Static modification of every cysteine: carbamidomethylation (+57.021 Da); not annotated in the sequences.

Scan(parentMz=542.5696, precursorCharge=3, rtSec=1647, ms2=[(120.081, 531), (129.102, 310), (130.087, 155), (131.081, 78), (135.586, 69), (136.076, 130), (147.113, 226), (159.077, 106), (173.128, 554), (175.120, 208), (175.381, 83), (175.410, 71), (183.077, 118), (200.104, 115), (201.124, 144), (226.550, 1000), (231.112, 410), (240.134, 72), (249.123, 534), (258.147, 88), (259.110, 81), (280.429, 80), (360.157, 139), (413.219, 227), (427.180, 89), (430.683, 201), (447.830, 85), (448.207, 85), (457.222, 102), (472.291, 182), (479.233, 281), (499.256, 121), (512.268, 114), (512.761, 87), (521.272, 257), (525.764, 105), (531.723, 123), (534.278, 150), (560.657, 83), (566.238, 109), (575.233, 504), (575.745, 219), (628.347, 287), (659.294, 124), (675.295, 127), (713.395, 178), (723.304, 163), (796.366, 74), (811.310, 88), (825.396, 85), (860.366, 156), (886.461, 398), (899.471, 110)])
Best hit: EFTVSAMHGDM(ox)EQK, probable
Modifications: oxidation on M11 | Molecular formula: C67H104N18O25S2 | Monoisotopic mass: 1624.6861 Da | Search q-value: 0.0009 | Precursor neutral mass: 1624.687 Da | Order not fixed by the main ion series: E1-F2, T3-V4, A6-M7, G9-Q13
Matched peaks: 120.081 = imm(F) | 129.102 = y(1)-H2O | 130.087 = y(1)-NH3 | 147.113 = y(1) | 249.123 = a(2) | 258.147 = y(2)-NH3 | 259.110 = b(2)-H2O | 360.157 = b(3)-H2O | 427.180 = int(SAMH) | 430.683 = y(7)^2 | 531.723 = y(9)^2 | 566.238 = y(10)-H2O^2 | 575.233 = y(10)^2 | 675.295 = y(12)^2 | 723.304 = y(6) | 796.366 = y(7)-CH4SO | 860.366 = y(7)

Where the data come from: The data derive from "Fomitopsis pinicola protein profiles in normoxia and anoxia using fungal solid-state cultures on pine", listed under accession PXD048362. The sample analysed here came from Fomitopsis pinicola. Protein cleavage by trypsin. Spectrometer: Orbitrap Exploris 480.